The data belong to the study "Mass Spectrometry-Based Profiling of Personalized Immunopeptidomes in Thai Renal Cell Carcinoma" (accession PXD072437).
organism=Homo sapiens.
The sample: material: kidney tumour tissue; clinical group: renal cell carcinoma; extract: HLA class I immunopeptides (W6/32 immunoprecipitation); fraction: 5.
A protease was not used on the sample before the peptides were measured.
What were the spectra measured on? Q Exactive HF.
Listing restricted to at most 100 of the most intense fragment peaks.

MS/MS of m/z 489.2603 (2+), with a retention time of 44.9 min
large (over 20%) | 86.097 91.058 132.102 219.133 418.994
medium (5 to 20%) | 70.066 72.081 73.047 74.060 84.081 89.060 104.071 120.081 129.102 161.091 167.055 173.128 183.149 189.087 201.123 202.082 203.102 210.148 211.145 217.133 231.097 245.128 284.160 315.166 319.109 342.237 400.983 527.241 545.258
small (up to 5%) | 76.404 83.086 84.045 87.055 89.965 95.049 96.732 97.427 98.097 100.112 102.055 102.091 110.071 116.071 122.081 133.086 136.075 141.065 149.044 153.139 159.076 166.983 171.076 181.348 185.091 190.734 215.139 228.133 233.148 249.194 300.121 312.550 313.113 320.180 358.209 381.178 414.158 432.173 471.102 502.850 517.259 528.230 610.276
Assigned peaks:
132.102: y(1) +L
219.133: y(2) +S
320.180: y(3) +T
231.097: b(2) +TE
432.173: b(4) +SN
545.258: b(5) +L
201.123: y(2)-H2O
300.121: b(3)-H2O
414.158: b(4)-H2O
527.241: b(5)-H2O
528.230: b(5)-NH3
74.060: a(1)
203.102: a(2)
517.259: a(5)
315.166: internal SNL
84.045: imm. E-H2O
86.097: imm. L/I
87.055: imm. N
102.055: imm. E
Proposed peptide: TESNLITSL
Est. probability: 99%
Other candidates: none in contention
Modifications: none
Theoretical neutral mass: 976.5077 Da
Precursor error: -1.7 ppm
Share of listed intensity explained: 41%